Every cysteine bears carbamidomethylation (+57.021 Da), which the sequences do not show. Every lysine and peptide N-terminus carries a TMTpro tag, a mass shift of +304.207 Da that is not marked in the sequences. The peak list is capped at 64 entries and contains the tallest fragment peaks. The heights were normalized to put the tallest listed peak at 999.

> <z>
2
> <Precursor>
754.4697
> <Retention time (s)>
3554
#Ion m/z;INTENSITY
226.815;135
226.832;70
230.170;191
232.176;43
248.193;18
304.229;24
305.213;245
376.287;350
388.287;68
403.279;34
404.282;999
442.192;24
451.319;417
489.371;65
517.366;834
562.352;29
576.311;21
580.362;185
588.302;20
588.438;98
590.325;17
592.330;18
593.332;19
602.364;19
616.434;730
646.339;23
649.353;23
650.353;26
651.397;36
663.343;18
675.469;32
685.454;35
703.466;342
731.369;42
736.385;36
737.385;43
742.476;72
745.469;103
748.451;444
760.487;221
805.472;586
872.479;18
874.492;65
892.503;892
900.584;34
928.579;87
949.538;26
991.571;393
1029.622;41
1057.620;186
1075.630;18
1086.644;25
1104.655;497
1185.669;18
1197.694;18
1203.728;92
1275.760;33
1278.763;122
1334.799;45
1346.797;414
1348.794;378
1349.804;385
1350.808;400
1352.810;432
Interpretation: VLVSGPAEK, 99%
Formula: C56[13C]14H120N12[15N]4O19; Monoisotopic mass: 1506.9267 Da; Precursor mass error: -1.2 ppm; Taxon: Bdellovibrio bacteriovorus; Order taken from the database: none
Annotated peaks: tag ion (305.21); a1+ (376.29); b1+ (404.28); y1+ (451.32); a2+ (489.37); b2+ (517.37); y2-H2O+ (562.35); y2+ (580.36); a3+ (588.44); b3+ (616.43); y3+ (651.40); a4+ (675.47); b4-H2O+ (685.45); b4+ (703.47); b5-H2O+ (742.48); precursor-H2O++ (745.47); y4+ (748.45); b5+ (760.49); y5+ (805.47); y6-H2O+ (874.49); y6+ (892.50); a7+ (900.58); b7+ (928.58); y7+ (991.57); a8+ (1029.62); b8+ (1057.62); y8-H2O+ (1086.64); y8+ (1104.66)

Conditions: This one is from Bdellovibrio bacteriovorus HD100. Recorded for this sample: strain: HD100 and K-12 MG1655; material: cell pellet; genotype: wild type; medium: Ca/HEPES buffer. The digesting enzyme was trypsin. Mass spectrometer used: Orbitrap Fusion Lumos.